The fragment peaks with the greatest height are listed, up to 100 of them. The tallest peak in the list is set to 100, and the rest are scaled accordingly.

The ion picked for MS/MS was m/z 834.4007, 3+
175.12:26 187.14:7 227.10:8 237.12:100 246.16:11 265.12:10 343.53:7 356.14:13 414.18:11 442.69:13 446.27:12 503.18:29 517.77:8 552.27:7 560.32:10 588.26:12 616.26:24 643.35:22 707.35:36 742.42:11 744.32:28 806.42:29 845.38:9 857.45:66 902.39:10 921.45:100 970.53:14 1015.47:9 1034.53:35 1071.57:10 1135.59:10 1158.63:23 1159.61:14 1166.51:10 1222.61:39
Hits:
1. TYPEEM[+15.9949]IQTGISTIDVM[+15.9949]NSIAR 99%
PTMs: oxidation on M6 and oxidation on M17; Precursor error: -0.9 ppm; Explained intensity: 84%; Protein match: Vacuolar proton pump subunit B (CHLRE_02g076350v5, A8IA45); Organism: Chlamydomonas reinhardtii
Labelled peaks: 175.12 y1, 227.10 PE internal, 237.12 a2, 246.16 y2, 265.12 b2, 356.14 PEE internal, 446.27 y4, 503.18 PEEM[+15.9949] internal, 517.77 y9^2, 560.32 y5, 616.26 PEEM[+15.9949]I internal, 643.35 y6-CH4SO, 707.35 y6, 742.42 y7-CH4SO, 744.32 PEEM[+15.9949]IQ internal, 806.42 y7, 857.45 y8-CH4SO, 921.45 y8, 970.53 y9-CH4SO, 1034.53 y9, 1071.57 y10-CH4SO, 1135.59 y10, 1166.51 b10, 1222.61 y11

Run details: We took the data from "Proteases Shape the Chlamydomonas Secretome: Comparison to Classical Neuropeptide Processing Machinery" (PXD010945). Derived from Chlamydomonas reinhardtii. Proteolysis was carried out with trypsin. Mass spectrometer: Orbitrap Fusion.